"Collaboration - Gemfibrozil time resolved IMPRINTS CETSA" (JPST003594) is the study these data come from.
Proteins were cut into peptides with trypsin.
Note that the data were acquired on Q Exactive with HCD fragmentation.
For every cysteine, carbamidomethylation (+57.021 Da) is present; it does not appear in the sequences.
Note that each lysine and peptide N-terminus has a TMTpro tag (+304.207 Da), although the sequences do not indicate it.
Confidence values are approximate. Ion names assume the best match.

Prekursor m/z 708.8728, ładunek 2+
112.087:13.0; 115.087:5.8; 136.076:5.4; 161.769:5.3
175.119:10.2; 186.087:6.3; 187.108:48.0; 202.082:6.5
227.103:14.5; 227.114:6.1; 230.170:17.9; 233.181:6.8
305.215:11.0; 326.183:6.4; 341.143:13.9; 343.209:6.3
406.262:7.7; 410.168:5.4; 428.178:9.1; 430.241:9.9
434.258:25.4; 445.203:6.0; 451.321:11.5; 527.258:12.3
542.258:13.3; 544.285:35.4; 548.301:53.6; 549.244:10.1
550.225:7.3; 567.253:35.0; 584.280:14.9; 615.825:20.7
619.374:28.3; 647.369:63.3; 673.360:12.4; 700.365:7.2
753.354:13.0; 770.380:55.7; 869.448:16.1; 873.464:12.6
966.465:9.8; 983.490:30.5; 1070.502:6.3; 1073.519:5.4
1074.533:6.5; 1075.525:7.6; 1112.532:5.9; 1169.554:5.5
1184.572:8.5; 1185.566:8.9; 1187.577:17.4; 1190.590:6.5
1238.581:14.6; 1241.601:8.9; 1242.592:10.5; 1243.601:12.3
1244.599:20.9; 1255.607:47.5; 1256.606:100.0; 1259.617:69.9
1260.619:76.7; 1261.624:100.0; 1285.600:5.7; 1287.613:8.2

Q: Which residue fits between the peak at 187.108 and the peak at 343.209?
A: With a residue mass of 156.101, arginine (R) matches the gap of 156.101.

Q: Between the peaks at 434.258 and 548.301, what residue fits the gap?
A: The peaks are 114.043 apart, matching asparagine (N) with residue mass 114.043.

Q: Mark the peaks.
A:
y2 +PA 187.108
y3 +R 343.209
y4 +S 430.241
y5 +N 544.285
y7 +PE 770.380
y8 +V 869.448
y9 +N 983.490
b1 +E 434.258
b2 +N 548.301
b3 +V 647.369
b5 +PE 873.464
b7 +NS 1074.533
b8++ +R 615.825
y3-NH3 326.183
y5-NH3 527.258
y7-NH3 753.354
y9-NH3 966.465
a1 406.262
a3 619.374
p-NH3++ 700.365
internal PEN 341.143
internal PENS 428.178
internal PENSR 584.280
immonium R-NH3 112.087
cleaved tag 305.215

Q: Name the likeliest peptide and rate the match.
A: {"ENVPENSRPA": "99%"}

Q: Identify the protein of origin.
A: Adapter SH3BGRL (SH3BGRL, O75368), residues 51 to 60.

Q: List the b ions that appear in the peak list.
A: b1, b2, b3, b5, b7 and b8.

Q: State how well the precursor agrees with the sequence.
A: From the calculated m/z, 708.8737, an error of -1.3 ppm follows.